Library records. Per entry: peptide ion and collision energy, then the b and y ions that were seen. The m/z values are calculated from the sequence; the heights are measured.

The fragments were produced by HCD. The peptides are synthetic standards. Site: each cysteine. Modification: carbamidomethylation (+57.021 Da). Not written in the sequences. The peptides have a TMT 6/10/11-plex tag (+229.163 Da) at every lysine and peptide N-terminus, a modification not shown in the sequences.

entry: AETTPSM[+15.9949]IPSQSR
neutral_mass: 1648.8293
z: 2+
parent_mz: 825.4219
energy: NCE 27
x: [632.345, 1018.499, 430.250, 1076.550, 574.294, 301.207, 1220.594, 531.298, 175.119, 963.465, 1349.637, 1119.546, 687.378, 1475.725, 262.151, 1388.693, 461.227, 1260.634, 390.210]
h: [100, 70, 66, 57, 51, 41, 38, 36, 23, 22, 22, 19, 13, 8, 6, 5, 4, 4, 3]
assignment: ["b4", "y9", "b2", "b8", "y5", "b1", "y11", "b3", "y1", "b7", "y12", "y10", "y6", "b12", "y2", "b11", "y8++", "b10", "y3"]

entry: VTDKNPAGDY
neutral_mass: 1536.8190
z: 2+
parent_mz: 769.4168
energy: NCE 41
x: [545.313, 508.811, 329.239, 557.337, 678.880, 993.520, 522.219, 430.286, 592.856, 1016.614, 1209.595, 621.366, 182.081, 1108.547, 297.108, 902.571, 425.167, 636.262]
h: [100, 57, 45, 21, 20, 17, 16, 14, 13, 11, 9, 8, 6, 4, 3, 3, 2, 2]
assignment: ["b3", "b5++", "b1", "b6++", "b9++", "y7", "y5", "b2", "b7++", "b5", "y9", "b8++", "y1", "y8", "y2", "b4", "y4", "y6"]

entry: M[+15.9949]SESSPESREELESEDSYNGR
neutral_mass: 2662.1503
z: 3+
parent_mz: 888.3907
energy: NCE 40
x: [596.279, 835.866, 927.380, 1169.507, 175.119, 711.306, 1056.423, 1100.467, 1035.946, 1143.983, 1298.550, 948.914, 232.140, 993.440, 1427.592, 346.183, 767.344, 840.348, 992.430, 509.247, 356.156, 792.350, 377.206, 593.280, 680.312, 747.833, 868.896, 912.412, 1034.447]
h: [100, 41, 36, 24, 21, 20, 18, 16, 13, 13, 12, 11, 9, 9, 9, 8, 8, 7, 7, 6, 5, 5, 3, 3, 3, 2, 2, 2, 2]
assignment: ["y5", "y14++", "y8", "y10", "y1", "y6", "y9", "y19++", "y18++", "y20++", "y11", "y16++", "y2", "b7", "y12", "y3", "b5", "y7", "y17++", "y4", "y6++", "y13++", "b1", "b3", "b4", "b11++", "b13++", "b14++", "b16++"]

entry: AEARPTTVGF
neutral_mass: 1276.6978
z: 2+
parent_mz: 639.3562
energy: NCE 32
x: [848.462, 430.250, 556.817, 528.306, 977.505, 223.108, 478.772, 621.324, 657.388, 301.207, 777.425, 166.086, 501.287, 322.176, 428.248, 956.536]
h: [100, 55, 55, 50, 38, 35, 30, 29, 25, 24, 22, 17, 16, 13, 9, 9]
assignment: ["y8", "b2", "b9++", "b8++", "y9", "y2", "b7++", "y6", "b4", "b1", "y7", "y1", "b3", "y3", "b6++", "b7"]

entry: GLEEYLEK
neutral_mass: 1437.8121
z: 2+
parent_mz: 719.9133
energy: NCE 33
x: [376.276, 529.318, 658.361, 505.318, 287.192, 400.276, 618.402, 781.466, 1063.551, 821.424, 934.508, 910.508, 1039.551]
h: [100, 63, 57, 49, 48, 44, 33, 33, 30, 27, 22, 10, 8]
assignment: ["y1", "b3", "b4", "y2", "b1", "b2", "y3", "y4", "b7", "b5", "b6", "y5", "y6"]

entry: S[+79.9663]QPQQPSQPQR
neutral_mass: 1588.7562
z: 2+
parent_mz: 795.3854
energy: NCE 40
x: [1065.544, 712.374, 400.230, 175.119, 397.169, 1193.602, 840.432, 750.339, 878.397, 968.491, 615.321, 533.275]
h: [100, 72, 41, 35, 23, 19, 16, 10, 10, 7, 5, 4]
assignment: ["y9", "y6", "y3", "y1", "b1", "y10", "y7", "b4", "b5", "y8", "y5", "y9++"]

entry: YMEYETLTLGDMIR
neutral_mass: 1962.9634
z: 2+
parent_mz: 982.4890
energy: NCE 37
x: [419.243, 393.234, 653.317, 175.119, 945.423, 524.274, 1046.470, 816.380, 1019.555, 1311.661, 805.424, 1148.598, 591.292, 918.508, 1159.554, 1440.704, 1571.744, 288.203, 1260.602, 704.376, 534.270, 1545.734]
h: [100, 65, 59, 55, 40, 29, 28, 23, 21, 21, 14, 14, 12, 10, 10, 9, 9, 8, 8, 7, 5, 4]
assignment: ["y3", "b1", "b3", "y1", "b5", "b2", "b6", "b4", "y9", "y11", "y7", "y10", "y5", "y8", "b7", "y12", "y13", "y2", "b8", "y6", "y4", "b11"]

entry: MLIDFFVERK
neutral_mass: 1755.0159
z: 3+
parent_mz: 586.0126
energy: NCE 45
x: [702.406, 361.211, 474.295, 376.276, 849.474, 527.816, 266.692, 1169.652, 996.543, 1054.625, 532.377, 907.556, 1224.654, 1282.736, 585.329, 760.488, 380.748, 454.282, 661.419, 1095.611]
h: [100, 49, 47, 45, 21, 18, 10, 8, 7, 7, 4, 4, 4, 4, 3, 3, 2, 2, 2, 2]
assignment: ["b4", "b1", "b2", "y1", "b5", "y6++", "y2++", "y7", "b6", "y6", "y2", "y5", "b8", "y8", "y7++", "y4", "y4++", "y5++", "y3", "b7"]